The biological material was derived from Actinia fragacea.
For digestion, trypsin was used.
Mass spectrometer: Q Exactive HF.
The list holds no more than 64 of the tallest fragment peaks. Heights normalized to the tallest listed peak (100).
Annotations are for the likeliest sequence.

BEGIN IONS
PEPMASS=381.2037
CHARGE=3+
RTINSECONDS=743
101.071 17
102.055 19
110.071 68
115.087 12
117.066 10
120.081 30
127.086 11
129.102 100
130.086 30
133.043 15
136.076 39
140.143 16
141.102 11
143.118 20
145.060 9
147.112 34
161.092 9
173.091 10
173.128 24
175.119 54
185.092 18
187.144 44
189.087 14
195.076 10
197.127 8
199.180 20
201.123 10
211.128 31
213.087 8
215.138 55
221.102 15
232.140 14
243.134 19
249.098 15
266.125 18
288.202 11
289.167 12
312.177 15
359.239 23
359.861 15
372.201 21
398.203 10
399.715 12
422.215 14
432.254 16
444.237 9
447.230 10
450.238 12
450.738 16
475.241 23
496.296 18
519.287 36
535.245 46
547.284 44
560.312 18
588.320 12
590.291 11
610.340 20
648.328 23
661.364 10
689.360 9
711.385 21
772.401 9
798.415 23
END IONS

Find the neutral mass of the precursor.
The m/z less the proton mass (1.00728), all multiplied by 3, is 1140.589 Da.

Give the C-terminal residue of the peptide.
Arginine, R.

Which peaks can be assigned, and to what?
175.119 (y1+); 288.202 (y2+); 359.239 (y3+); 496.296 (y4+); 610.340 (y5+); 711.385 (y6+); 798.415 (y7+); 399.715 (y7++); 450.238 (y8++); 243.134 (b2+); 475.241 (b9-H2O++); 215.138 (a2+); 102.055 (imm. E); 110.071 (imm. H)

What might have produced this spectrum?
IETSTNHAIR (confidence 99%)

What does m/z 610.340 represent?
The ion observed at m/z 610.340 is y5+. It represents the last 5 residues (NHAIR), charge 1+.

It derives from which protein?
Collagen alpha-1(XII) chain-like isoform X1 (LOC116294037, A0A6P8HM18, Actinia tenebrosa), residues 1255 to 1264.

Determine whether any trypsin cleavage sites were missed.
There are none.

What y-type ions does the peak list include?
y1, y2, y3, y4, y5, y6, y7 and y8.